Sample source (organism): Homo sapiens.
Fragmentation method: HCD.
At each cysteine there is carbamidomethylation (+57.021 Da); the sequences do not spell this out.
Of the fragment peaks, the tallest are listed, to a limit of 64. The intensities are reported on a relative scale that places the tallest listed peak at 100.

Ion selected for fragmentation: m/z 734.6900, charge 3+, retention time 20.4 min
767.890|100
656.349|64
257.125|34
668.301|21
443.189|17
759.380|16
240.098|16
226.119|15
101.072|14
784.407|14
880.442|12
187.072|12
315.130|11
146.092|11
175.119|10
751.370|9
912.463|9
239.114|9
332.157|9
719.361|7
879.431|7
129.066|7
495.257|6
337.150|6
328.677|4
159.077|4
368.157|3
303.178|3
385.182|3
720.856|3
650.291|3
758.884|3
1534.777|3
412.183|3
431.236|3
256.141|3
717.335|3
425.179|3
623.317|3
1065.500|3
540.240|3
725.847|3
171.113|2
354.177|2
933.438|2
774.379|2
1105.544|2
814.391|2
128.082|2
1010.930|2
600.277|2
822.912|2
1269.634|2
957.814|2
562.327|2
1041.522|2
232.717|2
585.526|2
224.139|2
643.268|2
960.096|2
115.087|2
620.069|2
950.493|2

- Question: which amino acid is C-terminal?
  Arginine, i.e. R.

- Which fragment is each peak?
  175.119 [y1]; 303.178 [y2]; 431.236 [y3]; 656.349 [y5]; 328.677 [y5++]; 784.407 [y6]; 912.463 [y7]; 1269.634 [y10]; 719.361 [y12++]; 1534.777 [y13]; 767.890 [y13++]; 880.442 [y15++]; 187.072 [b2]; 315.130 [b3]; 443.189 [b4]; 540.240 [b5]; 668.301 [b6]; 933.438 [b9]; 758.884 [y13-H2O++]; 759.380 [y13-NH3++]; 822.912 [y14-H2O++]; 425.179 [b4-H2O]; 650.291 [b6-H2O]; 159.077 [a2]; 226.119 [int QP]; 257.125 [int QQ]; 354.177 [int QQP]; 385.182 [int QQQ]; 495.257 [int PPATQ]; 623.317 [int PPATQQ]; 101.072 [Q immonium]

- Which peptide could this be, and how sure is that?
  GEQQPQPPATQQQQPQQQR [0.99]

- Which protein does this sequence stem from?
  Heterogeneous nuclear ribonucleoprotein U (HNRNPU, Q00839), residues 159 to 177.

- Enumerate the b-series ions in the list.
  b2, b3, b4, b5, b6 and b9.

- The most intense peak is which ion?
  That peak, m/z 767.890, is y13++: the last 13 residues (PPATQQQQPQQQR), charge 2+.